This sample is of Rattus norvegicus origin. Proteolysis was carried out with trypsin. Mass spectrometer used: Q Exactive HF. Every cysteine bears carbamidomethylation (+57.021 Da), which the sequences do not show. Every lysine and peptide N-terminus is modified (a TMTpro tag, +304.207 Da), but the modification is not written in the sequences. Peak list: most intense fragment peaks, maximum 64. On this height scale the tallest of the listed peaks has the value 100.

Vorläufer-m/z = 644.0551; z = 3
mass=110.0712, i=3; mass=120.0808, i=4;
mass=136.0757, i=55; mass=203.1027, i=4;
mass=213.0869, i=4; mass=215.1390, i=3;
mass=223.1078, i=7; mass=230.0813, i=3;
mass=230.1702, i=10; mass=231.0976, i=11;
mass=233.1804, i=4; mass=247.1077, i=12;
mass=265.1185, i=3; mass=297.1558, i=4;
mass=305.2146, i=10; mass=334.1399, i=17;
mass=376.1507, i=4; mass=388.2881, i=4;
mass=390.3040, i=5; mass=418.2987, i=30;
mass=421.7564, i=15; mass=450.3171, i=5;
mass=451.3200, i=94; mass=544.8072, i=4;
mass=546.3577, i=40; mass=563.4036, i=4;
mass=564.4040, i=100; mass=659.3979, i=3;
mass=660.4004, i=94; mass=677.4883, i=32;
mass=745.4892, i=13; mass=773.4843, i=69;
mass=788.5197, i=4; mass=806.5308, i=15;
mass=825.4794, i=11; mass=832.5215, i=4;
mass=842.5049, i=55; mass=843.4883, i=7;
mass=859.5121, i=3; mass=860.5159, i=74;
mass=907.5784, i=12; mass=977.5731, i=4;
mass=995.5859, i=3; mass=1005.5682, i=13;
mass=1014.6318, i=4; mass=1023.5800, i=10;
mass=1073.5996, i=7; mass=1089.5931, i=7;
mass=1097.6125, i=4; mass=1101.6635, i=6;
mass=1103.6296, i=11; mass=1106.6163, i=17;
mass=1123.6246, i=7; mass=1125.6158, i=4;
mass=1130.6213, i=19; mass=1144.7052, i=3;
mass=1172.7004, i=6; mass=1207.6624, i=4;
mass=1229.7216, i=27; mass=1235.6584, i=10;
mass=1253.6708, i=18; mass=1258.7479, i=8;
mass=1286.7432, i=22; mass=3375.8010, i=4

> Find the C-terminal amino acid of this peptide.
K, lysine.

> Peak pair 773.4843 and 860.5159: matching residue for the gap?
With a residue mass of 87.0320, serine (S) matches the gap of 87.0316.

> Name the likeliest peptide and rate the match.
LQNLSYTEILK
Estimated probability: 0.99

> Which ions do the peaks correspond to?
451.3200 is y(1) | 564.4040 is y(2) | 677.4883 is y(3) | 806.5308 is y(4) | 907.5784 is y(5) | 418.2987 is b(1) | 546.3577 is b(2) | 660.4004 is b(3) | 773.4843 is b(4) | 860.5159 is b(5) | 1023.5800 is b(6) | 1253.6708 is b(8) | 788.5197 is y(4)-H2O | 842.5049 is b(5)-H2O | 843.4883 is b(5)-NH3 | 1005.5682 is b(6)-H2O | 1106.6163 is b(7)-H2O | 1235.6584 is b(8)-H2O | 390.3040 is a(1) | 745.4892 is a(4) | 832.5215 is a(5) | 995.5859 is a(6) | 203.1027 is int. TE-CO | 213.0869 is int. TE-H2O | 231.0976 is int. TE | 247.1077 is int. YT-H2O | 265.1185 is int. YT | 136.0757 is Imm-Y | 305.2146 is whole tag